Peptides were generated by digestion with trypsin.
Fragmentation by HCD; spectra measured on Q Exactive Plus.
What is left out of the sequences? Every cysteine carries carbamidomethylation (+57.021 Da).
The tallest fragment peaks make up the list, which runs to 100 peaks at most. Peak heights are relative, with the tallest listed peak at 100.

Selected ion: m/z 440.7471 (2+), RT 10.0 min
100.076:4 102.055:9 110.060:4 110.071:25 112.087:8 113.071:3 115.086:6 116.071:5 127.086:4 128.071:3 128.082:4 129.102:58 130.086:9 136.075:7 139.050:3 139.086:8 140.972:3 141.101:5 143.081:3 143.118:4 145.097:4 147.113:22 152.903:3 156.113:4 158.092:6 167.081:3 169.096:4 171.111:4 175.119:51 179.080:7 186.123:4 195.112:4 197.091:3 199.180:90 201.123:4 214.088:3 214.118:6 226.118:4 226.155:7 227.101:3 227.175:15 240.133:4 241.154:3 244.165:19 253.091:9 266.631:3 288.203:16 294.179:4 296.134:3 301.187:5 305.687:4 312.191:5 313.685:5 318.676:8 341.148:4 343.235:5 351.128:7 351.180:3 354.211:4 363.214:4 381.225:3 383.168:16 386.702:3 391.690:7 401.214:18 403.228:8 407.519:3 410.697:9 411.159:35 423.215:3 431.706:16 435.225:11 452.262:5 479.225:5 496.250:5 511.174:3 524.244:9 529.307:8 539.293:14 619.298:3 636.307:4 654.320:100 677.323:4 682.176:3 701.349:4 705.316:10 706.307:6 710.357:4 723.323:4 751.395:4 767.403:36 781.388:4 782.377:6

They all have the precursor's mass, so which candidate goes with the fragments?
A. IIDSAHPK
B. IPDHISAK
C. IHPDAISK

Choice A, IIDSAHPK.

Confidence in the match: 99%
Peak annotations:
immonium H	110.071
y1-H2O	129.102
y1-NH3	130.086
y1	147.113
a2	199.180
y2-H2O	226.155
b2	227.175
y2	244.165
SAH internal	296.134
y3-H2O	363.214
y3	381.225
DSAH internal	411.159
y4	452.262
y5	539.293
y6-H2O	636.307
y6	654.320
y7	767.403